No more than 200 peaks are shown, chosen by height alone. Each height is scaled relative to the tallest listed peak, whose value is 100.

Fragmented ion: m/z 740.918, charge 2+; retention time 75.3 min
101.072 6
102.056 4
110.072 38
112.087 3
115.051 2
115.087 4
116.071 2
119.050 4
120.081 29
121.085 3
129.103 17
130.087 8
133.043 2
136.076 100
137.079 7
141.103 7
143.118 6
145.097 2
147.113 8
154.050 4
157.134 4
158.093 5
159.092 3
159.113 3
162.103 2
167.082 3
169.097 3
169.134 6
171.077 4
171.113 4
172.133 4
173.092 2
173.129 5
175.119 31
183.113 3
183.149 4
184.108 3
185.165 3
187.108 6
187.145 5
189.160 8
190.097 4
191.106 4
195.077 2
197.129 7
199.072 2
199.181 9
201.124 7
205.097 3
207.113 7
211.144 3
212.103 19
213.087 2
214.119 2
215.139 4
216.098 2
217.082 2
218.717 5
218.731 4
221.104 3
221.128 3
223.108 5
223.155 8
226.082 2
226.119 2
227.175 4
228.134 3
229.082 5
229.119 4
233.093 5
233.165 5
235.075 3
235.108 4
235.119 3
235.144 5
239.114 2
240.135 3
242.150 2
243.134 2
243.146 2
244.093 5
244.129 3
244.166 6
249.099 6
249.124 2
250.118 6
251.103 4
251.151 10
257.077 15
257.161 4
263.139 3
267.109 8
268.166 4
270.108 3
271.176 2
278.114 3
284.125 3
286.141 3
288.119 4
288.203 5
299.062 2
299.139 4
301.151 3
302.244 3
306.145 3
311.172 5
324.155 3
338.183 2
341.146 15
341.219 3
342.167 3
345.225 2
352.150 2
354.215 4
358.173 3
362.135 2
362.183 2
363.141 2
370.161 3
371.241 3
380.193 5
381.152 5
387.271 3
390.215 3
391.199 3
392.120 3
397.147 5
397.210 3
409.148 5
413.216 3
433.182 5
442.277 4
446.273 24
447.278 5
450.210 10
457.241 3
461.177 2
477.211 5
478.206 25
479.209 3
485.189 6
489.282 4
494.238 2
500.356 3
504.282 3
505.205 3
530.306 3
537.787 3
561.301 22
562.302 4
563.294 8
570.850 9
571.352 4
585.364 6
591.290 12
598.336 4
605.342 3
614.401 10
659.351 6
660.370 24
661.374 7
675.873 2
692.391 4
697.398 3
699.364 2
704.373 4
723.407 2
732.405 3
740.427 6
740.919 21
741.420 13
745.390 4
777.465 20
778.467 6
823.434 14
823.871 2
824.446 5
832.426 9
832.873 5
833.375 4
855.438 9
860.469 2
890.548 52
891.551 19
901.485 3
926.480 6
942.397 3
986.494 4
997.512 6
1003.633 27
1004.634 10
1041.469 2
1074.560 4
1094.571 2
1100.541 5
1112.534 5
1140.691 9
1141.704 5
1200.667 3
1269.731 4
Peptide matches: {"PNEHILYNLVLR": "99%"}
Chemical formula: C68H109N19O18
Monoisotopic mass: 1479.8198 Da
Intensity explained: 48%
Backbone bonds with an ion: 11 of 11
Precursor neutral mass: 1479.821 Da
Residues the ladder does not order: none
Peak identities: 136.076 imm. Y, 890.548 y7, 110.072 imm. H, 175.119 y1, 1003.633 y8, 478.206 b4, 740.919 parent++, 777.465 y6, 212.103 b2, 891.551 y7 isotope, 341.146 b3, 741.420 parent++ isotope, 591.290 b5, 251.151 internal HI, 1004.634 y8 isotope, 450.210 a4, 614.401 y5, 1140.691 y9, 570.850 y9++, 199.181 internal IL-CO, 267.109 internal EH, 563.294 a5, 223.155 internal HI-CO, 137.079 imm. Y isotope, 250.118 internal YN-CO, 249.099 internal EH-H2O, 778.467 y6 isotope, 381.152 internal NEH, 158.093 y1-NH3, 1141.704 y9 isotope, 288.203 y2, 380.193 internal EHI, 244.093 internal NE, 102.056 imm. E, 571.352 y9++ isotope, 1269.731 y10, 227.175 internal IL, 692.391 y11++, 704.373 b6, 732.405 parent-NH3++, 500.356 y4, 278.114 internal YN, 479.209 b4 isotope, 387.271 y3, 228.134 internal NL, 112.087 imm. R-NH3, 391.199 internal LYN, 504.282 internal ILYN, 184.108 a2, 216.098 internal NE-CO, 271.176 y2-NH3, 461.177 b4-NH3, 195.077 b2-NH3, 363.141 internal NEH-H2O, 362.183 internal EHI-H2O, 1094.571 b9, 239.114 internal EH-CO, 226.082 internal NE-H2O, 494.238 internal NEHI

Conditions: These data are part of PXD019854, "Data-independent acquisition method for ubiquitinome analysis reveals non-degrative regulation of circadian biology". The sample derives from Homo sapiens. Sample details: strain: U2OS; material: cells; treatment: MG132 (proteasome inhibitor); dose: 10 µM; time: 4 h; medium: DMEM with 10% fetal bovine serum; extract: diGly (K-ε-GG) antibody enrichment; fraction: pool P1. The proteins underwent trypsin digestion. Spectra were acquired by HCD fragmentation; the instrument was Q Exactive.